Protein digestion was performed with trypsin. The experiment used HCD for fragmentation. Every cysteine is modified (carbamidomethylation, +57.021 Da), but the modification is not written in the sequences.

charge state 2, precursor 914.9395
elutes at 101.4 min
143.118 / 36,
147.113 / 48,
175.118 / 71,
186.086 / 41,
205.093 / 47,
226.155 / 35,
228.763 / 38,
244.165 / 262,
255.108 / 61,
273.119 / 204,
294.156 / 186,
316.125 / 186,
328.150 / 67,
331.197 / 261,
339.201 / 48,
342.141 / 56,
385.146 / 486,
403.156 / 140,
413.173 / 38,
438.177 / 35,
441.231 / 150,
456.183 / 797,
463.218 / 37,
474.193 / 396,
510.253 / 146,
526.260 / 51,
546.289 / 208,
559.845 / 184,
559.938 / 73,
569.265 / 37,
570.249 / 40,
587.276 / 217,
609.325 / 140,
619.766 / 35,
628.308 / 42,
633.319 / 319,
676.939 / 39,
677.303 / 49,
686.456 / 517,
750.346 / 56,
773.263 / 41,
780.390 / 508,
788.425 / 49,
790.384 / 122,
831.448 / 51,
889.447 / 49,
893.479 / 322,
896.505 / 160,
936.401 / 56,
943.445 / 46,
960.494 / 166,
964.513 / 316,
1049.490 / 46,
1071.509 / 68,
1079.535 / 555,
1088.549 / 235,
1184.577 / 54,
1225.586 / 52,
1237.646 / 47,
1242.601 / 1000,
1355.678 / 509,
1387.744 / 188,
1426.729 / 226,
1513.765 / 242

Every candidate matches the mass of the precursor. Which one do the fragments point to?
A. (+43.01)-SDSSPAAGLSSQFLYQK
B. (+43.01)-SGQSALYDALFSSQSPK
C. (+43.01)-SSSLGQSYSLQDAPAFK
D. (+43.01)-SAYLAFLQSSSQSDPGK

Final answer: B, (+43.01)-SGQSALYDALFSSQSPK. Matching the b and y ions to the spectrum gives 1 for A, 20 for B, 1 for C and 1 for D.

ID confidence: very strong, 99%
Peaks accounted for: 1242.601 -> y11 | 456.183 -> b5-H2O | 1079.535 -> y10 | 1355.678 -> y12 | 780.390 -> y7 | 385.146 -> b4-H2O | 474.193 -> b5 | 893.479 -> y8 | 633.319 -> y6 | 964.513 -> y9 | 244.165 -> y2 | 331.197 -> y3 | 1513.765 -> y14 | 1426.729 -> y13 | 587.276 -> b6 | 546.289 -> y5 | 273.119 -> int(GQS) | 316.125 -> b3 | 403.156 -> b4 | 255.108 -> int(GQS-H2O) | 750.346 -> b7 | 936.401 -> b9 | 1225.586 -> y11-NH3 | 147.113 -> y1 | 1049.490 -> b10 | 186.086 -> int(GQ) | 570.249 -> b6-NH3 | 569.265 -> b6-H2O | 463.218 -> int(ALYD) | 226.155 -> y2-H2O